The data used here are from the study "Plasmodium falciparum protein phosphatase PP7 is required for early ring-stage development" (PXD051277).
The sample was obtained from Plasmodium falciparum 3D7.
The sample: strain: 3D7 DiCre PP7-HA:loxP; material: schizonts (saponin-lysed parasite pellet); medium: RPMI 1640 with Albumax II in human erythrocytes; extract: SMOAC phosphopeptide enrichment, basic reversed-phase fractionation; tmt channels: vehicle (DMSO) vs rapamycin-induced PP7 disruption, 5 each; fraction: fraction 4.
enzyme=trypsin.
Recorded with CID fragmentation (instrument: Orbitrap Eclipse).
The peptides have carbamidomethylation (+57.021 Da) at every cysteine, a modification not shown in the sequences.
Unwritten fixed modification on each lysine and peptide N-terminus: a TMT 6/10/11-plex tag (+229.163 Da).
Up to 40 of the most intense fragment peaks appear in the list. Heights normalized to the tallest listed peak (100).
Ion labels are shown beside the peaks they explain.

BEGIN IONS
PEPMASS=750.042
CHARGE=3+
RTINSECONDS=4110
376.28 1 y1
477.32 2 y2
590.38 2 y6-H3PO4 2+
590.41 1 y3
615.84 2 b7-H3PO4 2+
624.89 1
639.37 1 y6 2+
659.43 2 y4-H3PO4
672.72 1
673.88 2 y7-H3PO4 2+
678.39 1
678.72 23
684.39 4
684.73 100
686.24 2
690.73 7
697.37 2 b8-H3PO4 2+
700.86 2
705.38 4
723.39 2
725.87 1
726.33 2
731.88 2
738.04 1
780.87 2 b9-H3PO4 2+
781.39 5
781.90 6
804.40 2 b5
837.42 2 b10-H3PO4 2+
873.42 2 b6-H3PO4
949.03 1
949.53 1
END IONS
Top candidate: TENTES[+79.9663]KYS[+79.9663]LTK - 90%
Mods: phosphorylation on S6 and phosphorylation on S9
Cleavages seen: 5 of 11
Neutral mass: 2247.104 Da
Residues whose order the peaks leave open: T1-E5, K7-S9